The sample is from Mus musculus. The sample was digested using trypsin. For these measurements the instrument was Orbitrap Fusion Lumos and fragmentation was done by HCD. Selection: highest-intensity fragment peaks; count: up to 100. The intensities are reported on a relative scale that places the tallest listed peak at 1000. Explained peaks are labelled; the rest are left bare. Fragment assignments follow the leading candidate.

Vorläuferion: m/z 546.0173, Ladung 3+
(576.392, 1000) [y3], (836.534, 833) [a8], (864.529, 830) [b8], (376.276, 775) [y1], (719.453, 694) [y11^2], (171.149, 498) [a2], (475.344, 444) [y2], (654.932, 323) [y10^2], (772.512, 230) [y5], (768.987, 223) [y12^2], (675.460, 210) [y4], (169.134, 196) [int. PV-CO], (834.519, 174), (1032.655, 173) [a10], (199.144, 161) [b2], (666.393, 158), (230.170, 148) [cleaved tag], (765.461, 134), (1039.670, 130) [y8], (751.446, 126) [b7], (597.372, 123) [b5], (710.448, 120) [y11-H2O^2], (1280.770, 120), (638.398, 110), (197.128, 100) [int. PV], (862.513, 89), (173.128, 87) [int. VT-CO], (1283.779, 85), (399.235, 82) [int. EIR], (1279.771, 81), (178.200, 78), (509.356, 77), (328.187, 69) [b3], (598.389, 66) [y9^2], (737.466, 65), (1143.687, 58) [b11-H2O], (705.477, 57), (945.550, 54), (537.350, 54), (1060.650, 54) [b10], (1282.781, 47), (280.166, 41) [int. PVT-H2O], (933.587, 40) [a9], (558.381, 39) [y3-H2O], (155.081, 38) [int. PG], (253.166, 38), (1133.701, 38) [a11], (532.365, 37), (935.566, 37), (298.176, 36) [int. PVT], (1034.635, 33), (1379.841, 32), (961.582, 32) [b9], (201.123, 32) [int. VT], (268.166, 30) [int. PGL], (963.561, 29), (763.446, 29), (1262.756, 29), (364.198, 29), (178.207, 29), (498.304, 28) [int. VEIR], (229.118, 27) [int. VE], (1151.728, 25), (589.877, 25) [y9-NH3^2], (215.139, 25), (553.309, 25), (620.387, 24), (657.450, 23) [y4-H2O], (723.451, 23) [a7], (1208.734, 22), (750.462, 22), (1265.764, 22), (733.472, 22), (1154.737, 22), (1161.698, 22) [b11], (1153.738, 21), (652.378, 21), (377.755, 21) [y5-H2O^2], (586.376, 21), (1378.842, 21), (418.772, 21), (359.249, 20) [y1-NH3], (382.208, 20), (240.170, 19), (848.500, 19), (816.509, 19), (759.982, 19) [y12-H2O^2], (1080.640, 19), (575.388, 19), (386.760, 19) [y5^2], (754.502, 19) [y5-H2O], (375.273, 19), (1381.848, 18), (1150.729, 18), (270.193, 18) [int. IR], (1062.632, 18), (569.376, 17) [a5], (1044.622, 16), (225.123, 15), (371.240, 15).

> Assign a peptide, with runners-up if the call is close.
  VVEIRPGLPVTVK(+229.16) | high, 99%

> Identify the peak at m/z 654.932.
m/z 654.932: y10^2, the last 10 residues (IRPGLPVTVK), charge 2+.